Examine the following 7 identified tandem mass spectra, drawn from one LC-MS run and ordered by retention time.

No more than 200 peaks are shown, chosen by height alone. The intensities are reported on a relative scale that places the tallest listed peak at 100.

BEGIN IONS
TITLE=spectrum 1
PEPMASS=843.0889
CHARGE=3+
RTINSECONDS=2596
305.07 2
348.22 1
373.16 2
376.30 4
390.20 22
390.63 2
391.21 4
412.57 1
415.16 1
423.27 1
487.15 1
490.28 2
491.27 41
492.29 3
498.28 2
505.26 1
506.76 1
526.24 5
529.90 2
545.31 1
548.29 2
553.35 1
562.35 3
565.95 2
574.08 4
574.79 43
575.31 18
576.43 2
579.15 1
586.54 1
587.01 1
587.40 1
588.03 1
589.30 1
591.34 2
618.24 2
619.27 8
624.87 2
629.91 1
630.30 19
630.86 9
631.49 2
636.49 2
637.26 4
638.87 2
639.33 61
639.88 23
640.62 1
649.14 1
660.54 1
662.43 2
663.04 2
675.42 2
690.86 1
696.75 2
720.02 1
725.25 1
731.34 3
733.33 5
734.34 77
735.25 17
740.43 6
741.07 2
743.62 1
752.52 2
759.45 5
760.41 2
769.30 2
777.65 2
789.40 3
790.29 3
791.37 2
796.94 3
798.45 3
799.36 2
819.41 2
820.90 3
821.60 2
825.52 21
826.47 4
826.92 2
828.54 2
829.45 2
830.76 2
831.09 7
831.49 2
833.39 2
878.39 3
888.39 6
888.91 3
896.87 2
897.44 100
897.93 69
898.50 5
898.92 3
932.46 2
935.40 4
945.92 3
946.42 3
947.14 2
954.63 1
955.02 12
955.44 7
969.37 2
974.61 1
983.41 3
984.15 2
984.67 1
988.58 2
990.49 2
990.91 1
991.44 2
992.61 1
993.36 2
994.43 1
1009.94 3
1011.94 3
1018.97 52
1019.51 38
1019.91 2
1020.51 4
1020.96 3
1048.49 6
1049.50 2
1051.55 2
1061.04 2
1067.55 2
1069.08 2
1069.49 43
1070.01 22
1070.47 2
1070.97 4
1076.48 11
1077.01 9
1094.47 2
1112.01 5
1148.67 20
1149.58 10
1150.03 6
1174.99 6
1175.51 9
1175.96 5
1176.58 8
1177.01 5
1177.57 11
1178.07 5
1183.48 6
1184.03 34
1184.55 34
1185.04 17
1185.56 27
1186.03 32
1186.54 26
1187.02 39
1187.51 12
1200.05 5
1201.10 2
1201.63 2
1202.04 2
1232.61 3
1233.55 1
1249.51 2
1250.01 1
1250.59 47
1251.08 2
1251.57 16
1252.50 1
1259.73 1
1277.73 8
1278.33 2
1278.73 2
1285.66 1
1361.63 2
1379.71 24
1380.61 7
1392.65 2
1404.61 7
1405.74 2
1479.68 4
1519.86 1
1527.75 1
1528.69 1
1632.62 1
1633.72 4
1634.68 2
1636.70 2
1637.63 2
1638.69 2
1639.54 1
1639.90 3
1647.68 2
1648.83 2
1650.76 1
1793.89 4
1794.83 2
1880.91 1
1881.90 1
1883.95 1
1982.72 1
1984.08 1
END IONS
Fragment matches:
  376.30 b1
  390.20 y4
  491.27 b2
  492.29 b2 isotope
  548.29 b3
  562.35 y6
  574.79 y9++
  591.34 a4
  619.27 b4
  630.30 y10-H2O++
  639.33 y10++
  734.34 b5
  735.25 b5 isotope
  740.43 y12++
  796.94 y13++
  825.52 y14++
  878.39 b7
  897.44 y16++
  935.40 b8
  955.02 y17++
  983.41 b15++
  1011.94 b16++
  1018.97 y19++
  1048.49 b9
  1049.50 b9 isotope
  1069.49 b17++
  1076.48 y20++
  1148.67 y9
  1149.58 y9 isotope
  1177.57 b20++
  1232.61 b11-H2O
  1233.55 b11-H2O isotope
  1250.59 b11
  1277.73 y10
  1379.71 b12
  1380.61 b12 isotope
  1479.68 y12
  1793.89 y16
  1794.83 y16 isotope
Best hit: (+304.21)-ADGADGSGISDEPGK(+304.21)GDASGR (confident, 99%)

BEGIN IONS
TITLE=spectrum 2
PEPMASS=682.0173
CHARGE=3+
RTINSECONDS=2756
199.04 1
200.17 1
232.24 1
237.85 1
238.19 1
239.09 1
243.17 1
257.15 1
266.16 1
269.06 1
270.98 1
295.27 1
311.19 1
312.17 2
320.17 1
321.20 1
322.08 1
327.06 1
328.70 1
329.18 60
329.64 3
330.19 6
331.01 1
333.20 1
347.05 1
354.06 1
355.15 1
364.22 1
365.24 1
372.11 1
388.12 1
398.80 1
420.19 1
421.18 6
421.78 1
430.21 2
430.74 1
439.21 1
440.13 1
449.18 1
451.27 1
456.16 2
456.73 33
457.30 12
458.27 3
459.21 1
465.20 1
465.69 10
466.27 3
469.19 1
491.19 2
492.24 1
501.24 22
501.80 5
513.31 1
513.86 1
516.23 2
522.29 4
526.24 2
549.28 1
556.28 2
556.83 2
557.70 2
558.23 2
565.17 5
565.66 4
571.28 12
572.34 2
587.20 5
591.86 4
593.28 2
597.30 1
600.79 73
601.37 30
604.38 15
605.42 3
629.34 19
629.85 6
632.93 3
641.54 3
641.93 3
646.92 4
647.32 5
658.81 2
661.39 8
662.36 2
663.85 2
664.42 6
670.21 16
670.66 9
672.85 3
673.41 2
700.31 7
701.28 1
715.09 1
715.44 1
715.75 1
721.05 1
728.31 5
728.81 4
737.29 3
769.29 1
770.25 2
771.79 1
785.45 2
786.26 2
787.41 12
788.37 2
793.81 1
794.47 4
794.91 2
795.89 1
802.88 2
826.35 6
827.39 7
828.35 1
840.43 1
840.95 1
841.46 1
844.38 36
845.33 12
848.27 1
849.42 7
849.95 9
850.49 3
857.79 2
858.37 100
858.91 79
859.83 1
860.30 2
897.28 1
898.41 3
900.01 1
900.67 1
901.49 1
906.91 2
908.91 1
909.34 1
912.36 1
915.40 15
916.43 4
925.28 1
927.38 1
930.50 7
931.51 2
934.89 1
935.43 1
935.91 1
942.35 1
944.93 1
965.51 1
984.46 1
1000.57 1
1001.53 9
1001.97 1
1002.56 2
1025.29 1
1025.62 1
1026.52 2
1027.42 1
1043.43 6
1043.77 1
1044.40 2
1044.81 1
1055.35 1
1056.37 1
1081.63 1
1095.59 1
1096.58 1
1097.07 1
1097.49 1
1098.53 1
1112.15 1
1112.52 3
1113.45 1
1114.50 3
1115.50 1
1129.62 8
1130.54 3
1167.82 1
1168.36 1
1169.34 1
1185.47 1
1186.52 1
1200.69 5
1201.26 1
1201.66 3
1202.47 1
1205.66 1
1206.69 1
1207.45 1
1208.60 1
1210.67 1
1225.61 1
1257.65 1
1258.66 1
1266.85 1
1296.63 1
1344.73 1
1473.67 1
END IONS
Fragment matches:
  329.18 y3
  457.30 y4
  465.69 b7++
  501.24 b8++
  522.29 y10++
  571.28 y5
  572.34 y5 isotope
  591.86 b10-H2O++
  593.28 y12++
  600.79 b10++
  604.38 b3
  605.42 b3 isotope
  629.34 b11++
  661.39 b4
  662.36 b4 isotope
  672.85 b12++
  700.31 y6
  701.28 y6 isotope
  728.31 b13-H2O++
  787.41 y7
  788.37 y7 isotope
  794.47 b14++
  826.35 y8-H2O
  827.39 y8-NH3
  828.35 y8-NH3 isotope
  844.38 y8
  845.33 y8 isotope
  849.42 b15-H2O++
  858.37 b15++
  906.91 b16++
  915.40 y9
  916.43 y9 isotope
  930.50 b7
  931.51 b7 isotope
  1001.53 b8
  1043.43 y10
  1114.50 y11
  1115.50 y11 isotope
  1129.62 b9
  1130.54 b9 isotope
  1200.69 b10
Best hit: (+304.21)-DALGPTAAQAGSENQPGR (confident, 99%)

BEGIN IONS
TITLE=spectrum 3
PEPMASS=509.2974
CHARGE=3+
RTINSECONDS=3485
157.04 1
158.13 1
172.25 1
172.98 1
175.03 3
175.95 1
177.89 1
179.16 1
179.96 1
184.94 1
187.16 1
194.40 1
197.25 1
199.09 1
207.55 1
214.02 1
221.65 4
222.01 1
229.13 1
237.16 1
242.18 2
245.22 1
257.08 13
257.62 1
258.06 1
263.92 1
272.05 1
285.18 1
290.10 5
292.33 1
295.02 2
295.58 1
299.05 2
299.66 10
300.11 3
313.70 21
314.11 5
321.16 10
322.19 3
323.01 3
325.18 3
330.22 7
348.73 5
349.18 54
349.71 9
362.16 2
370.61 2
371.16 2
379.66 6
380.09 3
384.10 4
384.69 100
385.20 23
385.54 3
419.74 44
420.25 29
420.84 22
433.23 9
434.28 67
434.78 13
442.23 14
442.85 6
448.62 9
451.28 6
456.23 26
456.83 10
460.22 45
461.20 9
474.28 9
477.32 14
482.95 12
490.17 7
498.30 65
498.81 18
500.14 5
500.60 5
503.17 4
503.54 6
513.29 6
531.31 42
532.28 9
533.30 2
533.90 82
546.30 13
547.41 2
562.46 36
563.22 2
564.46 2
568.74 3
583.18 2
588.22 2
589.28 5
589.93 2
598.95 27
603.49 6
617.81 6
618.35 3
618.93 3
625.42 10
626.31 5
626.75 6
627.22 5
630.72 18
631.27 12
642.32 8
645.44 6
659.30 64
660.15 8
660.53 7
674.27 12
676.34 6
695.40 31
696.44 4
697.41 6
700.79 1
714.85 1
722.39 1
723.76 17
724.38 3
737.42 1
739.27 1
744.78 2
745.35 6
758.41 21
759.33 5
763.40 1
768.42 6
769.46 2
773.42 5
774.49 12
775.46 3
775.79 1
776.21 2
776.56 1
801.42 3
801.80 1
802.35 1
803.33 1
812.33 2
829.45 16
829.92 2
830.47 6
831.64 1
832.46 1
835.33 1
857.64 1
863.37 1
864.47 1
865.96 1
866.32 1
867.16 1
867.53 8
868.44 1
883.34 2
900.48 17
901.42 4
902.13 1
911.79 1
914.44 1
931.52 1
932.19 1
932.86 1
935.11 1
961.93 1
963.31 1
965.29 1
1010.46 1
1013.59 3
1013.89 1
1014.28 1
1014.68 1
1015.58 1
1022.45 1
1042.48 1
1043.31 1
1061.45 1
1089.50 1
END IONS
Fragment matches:
  175.03 y1
  290.10 y2
  313.70 b3++
  321.16 y6-H2O++
  330.22 y6++
  349.18 b4++
  379.66 y7++
  384.69 b5++
  434.28 b6++
  442.23 b1 or y4-H2O
  460.22 y4
  461.20 y4 isotope
  498.30 b7++
  531.31 y5
  532.28 y5 isotope
  533.90 b8++
  562.46 b9++
  642.32 y6-NH3
  659.30 y6
  660.15 y6 isotope
  676.34 b11++
  697.41 b4
  758.41 y7
  759.33 y7 isotope
  768.42 b5
  769.46 b5 isotope
  829.45 y8
  867.53 b6
  868.44 b6 isotope
  900.48 y9
  901.42 y9 isotope
  1013.59 y10
Best hit: (+304.21)-HALAAVQAGLDR (confident, 99%)

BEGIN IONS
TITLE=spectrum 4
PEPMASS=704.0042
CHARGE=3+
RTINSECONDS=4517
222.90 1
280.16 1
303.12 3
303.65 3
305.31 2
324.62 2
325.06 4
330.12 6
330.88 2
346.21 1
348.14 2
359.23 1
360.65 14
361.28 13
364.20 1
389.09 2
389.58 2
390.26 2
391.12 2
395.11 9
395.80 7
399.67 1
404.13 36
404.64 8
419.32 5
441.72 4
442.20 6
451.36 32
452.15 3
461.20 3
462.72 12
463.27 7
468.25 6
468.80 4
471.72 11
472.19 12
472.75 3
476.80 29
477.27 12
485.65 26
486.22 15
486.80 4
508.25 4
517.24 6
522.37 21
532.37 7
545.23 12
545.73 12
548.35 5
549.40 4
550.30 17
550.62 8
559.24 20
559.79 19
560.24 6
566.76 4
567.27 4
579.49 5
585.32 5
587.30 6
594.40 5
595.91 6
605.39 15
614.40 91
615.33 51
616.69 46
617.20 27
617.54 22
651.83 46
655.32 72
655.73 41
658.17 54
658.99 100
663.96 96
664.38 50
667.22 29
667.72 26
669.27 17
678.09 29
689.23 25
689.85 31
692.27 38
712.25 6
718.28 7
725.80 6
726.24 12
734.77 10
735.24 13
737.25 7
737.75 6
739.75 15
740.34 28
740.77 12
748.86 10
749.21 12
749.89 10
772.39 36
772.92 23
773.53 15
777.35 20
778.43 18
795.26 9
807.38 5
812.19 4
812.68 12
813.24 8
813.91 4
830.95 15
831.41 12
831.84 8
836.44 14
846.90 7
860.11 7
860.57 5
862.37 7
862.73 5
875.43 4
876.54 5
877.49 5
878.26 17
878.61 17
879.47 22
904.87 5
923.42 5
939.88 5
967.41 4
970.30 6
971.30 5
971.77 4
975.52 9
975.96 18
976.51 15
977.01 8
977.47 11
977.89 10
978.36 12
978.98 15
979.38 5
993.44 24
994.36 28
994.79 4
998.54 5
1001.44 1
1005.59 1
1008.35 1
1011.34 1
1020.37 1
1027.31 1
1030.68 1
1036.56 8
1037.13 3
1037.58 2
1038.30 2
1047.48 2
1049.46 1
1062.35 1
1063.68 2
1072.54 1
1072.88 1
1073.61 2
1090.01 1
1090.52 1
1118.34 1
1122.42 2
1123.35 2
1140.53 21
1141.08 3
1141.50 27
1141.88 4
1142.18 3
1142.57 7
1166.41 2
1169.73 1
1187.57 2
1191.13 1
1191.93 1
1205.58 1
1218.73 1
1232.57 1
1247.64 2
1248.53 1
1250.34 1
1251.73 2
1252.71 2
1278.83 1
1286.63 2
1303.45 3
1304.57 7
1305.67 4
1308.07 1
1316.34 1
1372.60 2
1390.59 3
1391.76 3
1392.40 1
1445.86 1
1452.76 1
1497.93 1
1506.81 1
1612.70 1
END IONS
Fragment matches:
  360.65 b3++
  361.28 y2
  404.13 b4++
  468.25 b1
  485.65 b5++
  517.24 y4
  559.24 b6++
  587.30 b2-H2O
  605.39 b2
  614.40 y5
  616.69 b7++
  667.22 b8++
  692.27 a3
  749.21 b9++
  777.35 y6
  807.38 b4
  875.43 b12++
  878.26 y7
  993.44 y8
  1140.53 y9
  1390.59 y11
Best hit: (+304.21)-YHDSYFDTYPGVWR (confident, 99%)

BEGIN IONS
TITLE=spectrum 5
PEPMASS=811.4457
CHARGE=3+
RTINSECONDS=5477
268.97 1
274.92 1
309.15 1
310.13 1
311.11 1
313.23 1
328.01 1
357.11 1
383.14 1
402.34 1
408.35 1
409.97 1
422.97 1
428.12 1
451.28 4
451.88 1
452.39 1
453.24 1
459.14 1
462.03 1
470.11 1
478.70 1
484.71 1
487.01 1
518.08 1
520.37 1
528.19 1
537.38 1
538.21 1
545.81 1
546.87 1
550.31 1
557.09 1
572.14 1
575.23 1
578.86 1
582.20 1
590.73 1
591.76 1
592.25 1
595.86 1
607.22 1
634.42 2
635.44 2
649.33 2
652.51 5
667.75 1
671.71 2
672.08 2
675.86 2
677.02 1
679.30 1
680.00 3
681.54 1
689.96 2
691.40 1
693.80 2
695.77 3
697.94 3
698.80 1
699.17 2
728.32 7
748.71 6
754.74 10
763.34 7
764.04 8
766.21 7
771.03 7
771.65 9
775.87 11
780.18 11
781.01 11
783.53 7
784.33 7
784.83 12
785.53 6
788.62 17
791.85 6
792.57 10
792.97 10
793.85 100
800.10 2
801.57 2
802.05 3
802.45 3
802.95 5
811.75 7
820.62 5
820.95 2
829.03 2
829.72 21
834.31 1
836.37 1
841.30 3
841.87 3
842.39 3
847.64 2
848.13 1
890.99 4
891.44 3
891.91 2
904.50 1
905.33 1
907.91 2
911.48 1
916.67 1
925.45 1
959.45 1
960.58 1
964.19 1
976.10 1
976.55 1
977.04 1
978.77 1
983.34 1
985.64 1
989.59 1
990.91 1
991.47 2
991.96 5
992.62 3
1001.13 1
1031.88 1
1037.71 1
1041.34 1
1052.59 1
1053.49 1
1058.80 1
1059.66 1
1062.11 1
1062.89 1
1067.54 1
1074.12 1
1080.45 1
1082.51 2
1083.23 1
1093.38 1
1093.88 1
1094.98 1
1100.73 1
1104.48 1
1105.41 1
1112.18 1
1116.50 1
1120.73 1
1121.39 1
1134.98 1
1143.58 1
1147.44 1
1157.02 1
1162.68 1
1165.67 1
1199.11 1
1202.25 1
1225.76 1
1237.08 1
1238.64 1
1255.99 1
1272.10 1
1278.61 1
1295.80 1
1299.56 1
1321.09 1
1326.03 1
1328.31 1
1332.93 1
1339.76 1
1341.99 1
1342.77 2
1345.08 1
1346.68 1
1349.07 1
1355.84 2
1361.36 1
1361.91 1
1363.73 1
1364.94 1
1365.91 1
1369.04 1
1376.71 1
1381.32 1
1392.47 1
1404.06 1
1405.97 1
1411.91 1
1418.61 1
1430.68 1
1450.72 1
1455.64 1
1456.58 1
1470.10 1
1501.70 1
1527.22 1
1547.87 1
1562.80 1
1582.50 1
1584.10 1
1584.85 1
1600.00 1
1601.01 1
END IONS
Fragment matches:
  451.28 y1
  728.32 b10++
  775.87 b11-H2O++
  784.83 b11++
  841.30 b12++
Best hit: (+304.21)-M(+15.99)EASLDDPYILIVNSK(+304.21) (probable, 90%)

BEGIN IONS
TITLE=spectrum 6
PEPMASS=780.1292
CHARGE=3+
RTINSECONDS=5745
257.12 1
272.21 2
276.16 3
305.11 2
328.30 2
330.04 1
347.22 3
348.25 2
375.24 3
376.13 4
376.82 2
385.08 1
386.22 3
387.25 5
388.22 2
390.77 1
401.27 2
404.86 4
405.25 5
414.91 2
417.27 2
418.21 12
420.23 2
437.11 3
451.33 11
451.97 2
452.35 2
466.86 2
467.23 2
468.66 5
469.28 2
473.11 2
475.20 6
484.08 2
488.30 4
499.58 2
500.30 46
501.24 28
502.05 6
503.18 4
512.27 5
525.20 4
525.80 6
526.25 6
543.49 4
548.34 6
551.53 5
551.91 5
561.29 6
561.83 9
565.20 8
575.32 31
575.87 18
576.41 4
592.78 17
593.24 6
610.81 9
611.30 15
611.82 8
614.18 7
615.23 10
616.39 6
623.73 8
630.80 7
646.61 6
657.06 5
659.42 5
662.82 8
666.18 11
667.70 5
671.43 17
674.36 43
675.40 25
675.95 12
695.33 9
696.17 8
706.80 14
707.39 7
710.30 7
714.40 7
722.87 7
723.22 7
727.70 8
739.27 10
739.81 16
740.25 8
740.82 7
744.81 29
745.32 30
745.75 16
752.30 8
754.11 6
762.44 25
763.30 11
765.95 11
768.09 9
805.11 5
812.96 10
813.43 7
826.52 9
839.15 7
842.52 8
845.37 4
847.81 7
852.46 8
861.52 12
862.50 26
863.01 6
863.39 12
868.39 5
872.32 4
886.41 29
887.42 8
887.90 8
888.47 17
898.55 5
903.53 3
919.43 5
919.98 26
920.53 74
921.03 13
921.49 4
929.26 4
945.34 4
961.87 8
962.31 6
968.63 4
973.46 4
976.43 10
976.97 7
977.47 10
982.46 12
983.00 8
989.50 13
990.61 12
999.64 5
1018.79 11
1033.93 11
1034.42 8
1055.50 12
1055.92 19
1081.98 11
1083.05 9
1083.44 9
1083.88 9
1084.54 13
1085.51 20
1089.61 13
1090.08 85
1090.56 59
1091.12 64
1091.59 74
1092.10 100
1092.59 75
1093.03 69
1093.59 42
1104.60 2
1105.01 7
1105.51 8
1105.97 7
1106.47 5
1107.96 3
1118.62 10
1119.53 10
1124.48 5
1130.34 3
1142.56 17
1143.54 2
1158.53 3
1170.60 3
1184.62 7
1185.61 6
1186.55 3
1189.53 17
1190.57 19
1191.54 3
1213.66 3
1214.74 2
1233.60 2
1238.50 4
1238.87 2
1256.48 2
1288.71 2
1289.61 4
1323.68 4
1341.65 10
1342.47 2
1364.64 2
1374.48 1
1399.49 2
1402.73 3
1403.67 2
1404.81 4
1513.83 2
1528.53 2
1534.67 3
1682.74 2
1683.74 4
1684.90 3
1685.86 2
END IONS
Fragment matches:
  376.13 b1
  387.25 y3
  500.30 y4
  575.32 b5++
  610.81 b6++
  615.23 y5
  714.40 y6
  739.81 b8++
  765.95 y13++
  812.96 b9++
  861.52 y7
  862.50 b10++
  919.98 b11++
  976.43 b12++
  982.46 y14++
  989.50 y8
  1118.62 y9
  1189.53 y10
  1288.71 y11
  1402.73 y12
  1403.67 y12 isotope
Best hit: (+304.21)-AK(+304.21)QNVAEQFVDILVR (probable, 90%)

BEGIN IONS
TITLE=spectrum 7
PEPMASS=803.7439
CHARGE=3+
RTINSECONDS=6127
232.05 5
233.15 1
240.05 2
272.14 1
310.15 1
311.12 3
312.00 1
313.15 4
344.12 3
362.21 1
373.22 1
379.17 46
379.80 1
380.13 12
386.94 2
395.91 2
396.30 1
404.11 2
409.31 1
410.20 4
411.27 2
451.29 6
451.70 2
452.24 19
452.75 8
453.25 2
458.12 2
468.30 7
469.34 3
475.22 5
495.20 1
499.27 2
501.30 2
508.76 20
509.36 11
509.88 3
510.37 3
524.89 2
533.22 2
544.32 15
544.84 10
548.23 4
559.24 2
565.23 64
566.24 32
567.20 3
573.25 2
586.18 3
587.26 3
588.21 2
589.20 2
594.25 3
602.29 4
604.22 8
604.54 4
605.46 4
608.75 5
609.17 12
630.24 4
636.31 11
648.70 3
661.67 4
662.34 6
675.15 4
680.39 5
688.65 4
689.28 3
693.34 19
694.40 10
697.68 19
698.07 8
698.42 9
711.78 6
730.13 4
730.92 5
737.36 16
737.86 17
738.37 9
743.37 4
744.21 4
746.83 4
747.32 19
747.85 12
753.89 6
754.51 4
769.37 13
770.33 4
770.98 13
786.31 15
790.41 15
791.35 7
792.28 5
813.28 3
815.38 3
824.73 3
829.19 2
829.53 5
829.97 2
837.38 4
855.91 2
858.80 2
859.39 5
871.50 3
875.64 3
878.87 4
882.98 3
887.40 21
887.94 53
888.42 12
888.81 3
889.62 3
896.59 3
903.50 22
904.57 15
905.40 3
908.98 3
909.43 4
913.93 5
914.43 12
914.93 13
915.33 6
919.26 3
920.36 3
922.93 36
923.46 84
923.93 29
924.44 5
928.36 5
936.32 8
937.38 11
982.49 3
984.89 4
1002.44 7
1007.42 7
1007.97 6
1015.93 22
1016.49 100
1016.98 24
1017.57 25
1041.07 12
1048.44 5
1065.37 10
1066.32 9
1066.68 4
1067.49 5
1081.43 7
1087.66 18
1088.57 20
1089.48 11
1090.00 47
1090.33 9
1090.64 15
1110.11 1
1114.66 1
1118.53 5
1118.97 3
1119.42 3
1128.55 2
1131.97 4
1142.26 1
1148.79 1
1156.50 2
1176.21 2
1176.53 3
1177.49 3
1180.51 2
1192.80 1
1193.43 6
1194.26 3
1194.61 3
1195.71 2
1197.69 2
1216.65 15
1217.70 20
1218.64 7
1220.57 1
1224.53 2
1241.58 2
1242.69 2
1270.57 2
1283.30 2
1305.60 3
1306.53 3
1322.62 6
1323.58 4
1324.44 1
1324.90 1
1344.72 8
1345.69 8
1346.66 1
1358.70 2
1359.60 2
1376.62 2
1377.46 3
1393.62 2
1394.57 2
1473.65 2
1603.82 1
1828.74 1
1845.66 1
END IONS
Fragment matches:
  232.05 y2
  379.17 y3
  452.24 b5++
  475.22 b2
  508.76 b6++
  533.22 y9++
  544.32 b7++
  548.23 y4-NH3
  565.23 y4
  566.24 y4 isotope
  636.31 y5
  693.34 y6
  694.40 y6 isotope
  697.68 y12++
  737.86 b10++
  753.89 y13++
  790.41 b4
  791.35 b4 isotope
  887.94 b13++
  903.50 b5
  904.57 b5 isotope
  914.43 b14-H2O++ or b14-NH3++
  923.46 b14++
  936.32 y8
  1016.49 b6 or b15++
  1065.37 y9
  1087.66 b7
  1090.00 b16++
  1193.43 y10
  1194.26 y10 isotope
  1216.65 b8
  1322.62 y11
  1323.58 y11 isotope
  1344.72 b9
  1345.69 b9 isotope
  1393.62 y12
  1394.57 y12 isotope
Best hit: (+304.21)-GIEWLLAEQEENGAWFGR (confident, 99%)

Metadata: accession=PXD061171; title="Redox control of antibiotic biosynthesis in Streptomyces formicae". Source species: Streptomyces formicae. Experimental condition: material: whole-cell biomass; medium: SFM agar; time: 5 days growth. Proteolysis: trypsin. Setup: Orbitrap Eclipse, CID. Fragment m/z values are accurate only to about 0.5.